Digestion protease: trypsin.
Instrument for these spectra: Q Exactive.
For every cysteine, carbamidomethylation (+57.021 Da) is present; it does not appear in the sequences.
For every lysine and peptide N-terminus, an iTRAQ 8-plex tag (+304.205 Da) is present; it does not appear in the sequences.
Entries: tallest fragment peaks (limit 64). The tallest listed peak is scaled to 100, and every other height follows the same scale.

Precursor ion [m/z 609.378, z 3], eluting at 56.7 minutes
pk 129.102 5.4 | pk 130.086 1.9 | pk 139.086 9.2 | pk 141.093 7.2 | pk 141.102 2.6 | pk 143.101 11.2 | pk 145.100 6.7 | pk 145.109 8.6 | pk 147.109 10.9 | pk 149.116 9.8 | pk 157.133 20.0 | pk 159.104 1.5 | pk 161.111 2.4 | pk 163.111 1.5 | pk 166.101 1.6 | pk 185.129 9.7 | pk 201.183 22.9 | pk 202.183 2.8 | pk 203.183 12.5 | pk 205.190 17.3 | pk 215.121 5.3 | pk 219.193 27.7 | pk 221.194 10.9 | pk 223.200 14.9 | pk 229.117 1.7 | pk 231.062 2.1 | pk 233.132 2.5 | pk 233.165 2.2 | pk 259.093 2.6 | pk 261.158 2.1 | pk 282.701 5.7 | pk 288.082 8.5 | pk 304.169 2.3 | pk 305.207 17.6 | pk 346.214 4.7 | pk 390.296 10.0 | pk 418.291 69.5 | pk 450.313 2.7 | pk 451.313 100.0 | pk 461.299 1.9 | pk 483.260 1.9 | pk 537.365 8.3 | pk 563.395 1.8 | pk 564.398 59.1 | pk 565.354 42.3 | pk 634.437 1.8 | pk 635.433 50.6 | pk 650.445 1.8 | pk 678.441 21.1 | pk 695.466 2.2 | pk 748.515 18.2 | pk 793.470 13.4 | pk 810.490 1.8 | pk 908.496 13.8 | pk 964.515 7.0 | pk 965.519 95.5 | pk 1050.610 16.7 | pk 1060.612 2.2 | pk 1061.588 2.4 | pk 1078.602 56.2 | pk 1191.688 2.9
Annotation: y1+ (451.313) | y2+ (564.398) | y2++ (282.701) | y3+ (635.433) | y4+ (748.515) | b1+ (418.291) | b2+ (565.354) | b3+ (678.441) | b4+ (793.470) | b5+ (908.496) | b6+ (965.519) | b7+ (1078.602) | b8+ (1191.688) | a1+ (390.296) | a2+ (537.365) | a3+ (650.445) | a7+ (1050.610) | internal-LA-CO (157.133) | internal-LA (185.129) | internal-ID (229.117) | internal-FI-CO (233.165) | internal-FI (261.158) | internal-DDG (288.082) | cleaved tag (305.207)
What it could be:
1. IFIDDGLLALK - 99%
PTMs: only the fixed ones
Share of listed intensity explained: 73%
Backbone bonds with an ion: 10 of 10
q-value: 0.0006